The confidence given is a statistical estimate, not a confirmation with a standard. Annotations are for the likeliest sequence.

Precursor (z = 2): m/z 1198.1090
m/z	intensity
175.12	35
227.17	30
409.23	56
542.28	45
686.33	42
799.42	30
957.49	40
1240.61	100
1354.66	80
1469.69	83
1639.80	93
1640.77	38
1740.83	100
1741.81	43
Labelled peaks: 175.12 y1 +R; 409.23 y3 +PH; 686.33 y5 +YN; 799.42 y6 +L; 957.49 y8 +AS; 1240.61 y10 +PW; 1354.66 y11 +N; 1469.69 y12 +D; 1639.80 y14 +GI; 1740.83 y15 +T; 227.17 b2 +LI; 542.28 b5 +ADE
Suggested sequence: LIADEITGIDNPWASLYNPHR (prob. 0.99)
PTMs: none; Molecular formula: C108H163N29O33; Precursor error: +2.8 ppm; Bond coverage: 12 of 20; Protein match: Rieske domain-containing protein (ASPBRDRAFT_43625, A0A1L9UKJ0); Species: Aspergillus brasiliensis; Order not shown by the fragments: A3-E5, G8-I9, P12-W13, A14-S15, Y17-N18, P19-H20

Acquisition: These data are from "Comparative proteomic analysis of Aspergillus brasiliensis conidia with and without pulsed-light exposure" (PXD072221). Sample species: Aspergillus brasiliensis CBS 101740. Experimental condition: strain: CBS 101740; material: conidia; treatment: untreated control; dose: 0 J/cm2. Protease: trypsin. The peptides were measured on Q Exactive HF.